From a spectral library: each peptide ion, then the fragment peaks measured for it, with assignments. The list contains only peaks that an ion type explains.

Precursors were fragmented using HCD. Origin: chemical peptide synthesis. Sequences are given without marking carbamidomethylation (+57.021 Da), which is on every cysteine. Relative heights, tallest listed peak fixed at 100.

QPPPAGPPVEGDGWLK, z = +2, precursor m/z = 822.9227
| 710.3665 | 100 | y14 2+
| 813.9163 | 55 | precursor-H2O 2+
| 1419.7263 | 22 | y14
| 1097.5620 | 19 | y10
| 1154.5841 | 17 | y11
| 1322.6711 | 12 | y13
| 208.1079 | 10 | b2-H2O
| 323.1703 | 9 | b3
| 531.2573 | 9 | b6-NH3
| 209.0918 | 7 | b2-NH3
| 266.1495 | 7 | int PPA
| 306.1443 | 6 | b3-NH3
| 758.8937 | 6 | y15 2+
| 549.2852 | 6 | y10 2+
| 1000.5129 | 6 | y9
| 661.8411 | 6 | y13 2+
| 503.3009 | 6 | y4
| 1225.6172 | 4 | y12
| 474.2357 | 4 | b5-NH3
| 147.1129 | 4 | y1
| 804.3851 | 4 | y7
| 675.3456 | 4 | y6
| 198.1234 | 4 | a2
| 260.1963 | 4 | y2
| 159.0905 | 3 | W immonium
| 1181.5503 | 2 | b13-H2O
| 129.1010 | 2 | y1-H2O
| 403.1973 | 2 | b4-NH3
Estimated probability: 99%

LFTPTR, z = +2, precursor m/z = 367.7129
| 474.2665 | 100 | y4
| 233.1646 | 58 | a2
| 373.2190 | 40 | y3
| 621.3350 | 30 | y5
| 120.0808 | 27 | F immonium
| 261.1595 | 25 | b2
| 358.7080 | 21 | precursor-H2O 2+
| 603.3256 | 21 | y5-H2O
| 228.6317 | 19 | y4-H2O 2+
| 302.1658 | 18 | y5-H2O 2+
| 175.1189 | 6 | y1
| 237.6369 | 5 | y4 2+
| 362.2069 | 4 | b3
| 249.1231 | 4 | int FT
| 456.2562 | 3 | y4-H2O
| 356.1917 | 2 | y3-NH3
| 457.2362 | 2 | y4-NH3
| 276.1668 | 2 | y2
| 221.1283 | 1 | int FT-CO
Estimated probability: 99%